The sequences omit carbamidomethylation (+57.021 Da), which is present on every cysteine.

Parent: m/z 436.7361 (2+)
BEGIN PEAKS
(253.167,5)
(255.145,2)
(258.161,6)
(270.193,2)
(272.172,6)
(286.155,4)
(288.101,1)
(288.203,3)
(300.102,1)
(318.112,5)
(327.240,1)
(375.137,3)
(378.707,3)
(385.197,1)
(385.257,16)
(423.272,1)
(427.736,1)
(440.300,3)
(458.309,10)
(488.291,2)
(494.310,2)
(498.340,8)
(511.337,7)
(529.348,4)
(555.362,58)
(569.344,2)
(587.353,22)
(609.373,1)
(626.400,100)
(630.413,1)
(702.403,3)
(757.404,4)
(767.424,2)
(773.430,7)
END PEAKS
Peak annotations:
255.145,y2-NH3
270.193,internal-LR
272.172,y2
300.102,b3-H2O
318.112,b3
375.137,b4
385.257,y3
427.736,p-H2O++
440.300,internal-GLLR
498.340,y4
555.362,y5
609.373,y6-NH3
626.400,y6
757.404,b7
Interpretation: DMAGLLRP
Confidence: 0.99
Runners-up: none found
Mods: none | Chemical formula: C37H65N11O11S | Theoretical neutral mass: 871.4586 Da | Explained intensity: 70% | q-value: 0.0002 | Protein's organism: Myxococcus xanthus | Peptide ends: one end was not made by the enzyme

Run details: Material from Myxococcus xanthus DK 1622 was analysed. Sample details: strain: DK1622 background; material: cells. Protease used: trypsin. The instrument in this experiment was Orbitrap Exploris 480; ions were fragmented by HCD.